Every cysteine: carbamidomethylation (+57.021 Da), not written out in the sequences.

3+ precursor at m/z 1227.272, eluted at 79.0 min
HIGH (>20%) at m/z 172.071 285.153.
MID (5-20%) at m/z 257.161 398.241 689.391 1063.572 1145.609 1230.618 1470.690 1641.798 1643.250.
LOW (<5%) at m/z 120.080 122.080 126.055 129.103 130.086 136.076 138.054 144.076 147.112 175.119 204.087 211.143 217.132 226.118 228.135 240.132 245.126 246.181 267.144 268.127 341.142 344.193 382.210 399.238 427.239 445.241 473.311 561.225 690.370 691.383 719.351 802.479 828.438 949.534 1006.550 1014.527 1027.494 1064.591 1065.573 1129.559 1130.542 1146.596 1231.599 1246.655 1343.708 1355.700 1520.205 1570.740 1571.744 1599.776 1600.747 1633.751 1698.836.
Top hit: NGIIPFVTVFHWDTPQDLEDEYGGFLSENIVK [90%]
Formula: C171H247N39O52
Matched intensity: 69%
Observed mass: 3678.794 Da
Stretches of unproven order: N1-G2, P5-L18, E21-Y22, S27-E28, N29-I30
Ions assigned: 147.112 [y1] | 246.181 [y2] | 473.311 [y4] | 689.391 [y6] | 802.479 [y7] | 949.534 [y8] | 1006.550 [y9] | 1063.572 [y10] | 1355.700 [y12] | 1470.690 [y13] | 1599.776 [y14] | 1641.798 [y28^2+] | 172.071 [b2] | 285.153 [b3] | 398.241 [b4] | 129.103 [y1-H2O] | 130.086 [y1-NH3] | 267.144 [b3-H2O] | 268.127 [b3-NH3] | 144.076 [a2] | 257.161 [a3] | 211.143 [internal-IP] | 226.118 [internal-PQ] | 228.135 [internal-NI] | 691.383 [internal-PFVTVF] | 120.080 [imm. F] | 136.076 [imm. Y]

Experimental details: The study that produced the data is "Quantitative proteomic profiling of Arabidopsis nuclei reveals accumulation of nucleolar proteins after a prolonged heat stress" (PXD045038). Organism(s): Arabidopsis thaliana. Sample conditions: strain: Col-0; material: seedling nuclei; time: 15-day-old seedlings; medium: MS medium with 1% sucrose; extract: nuclear protein extract. Proteolysis was carried out with trypsin. The spectra were recorded on Q Exactive Plus.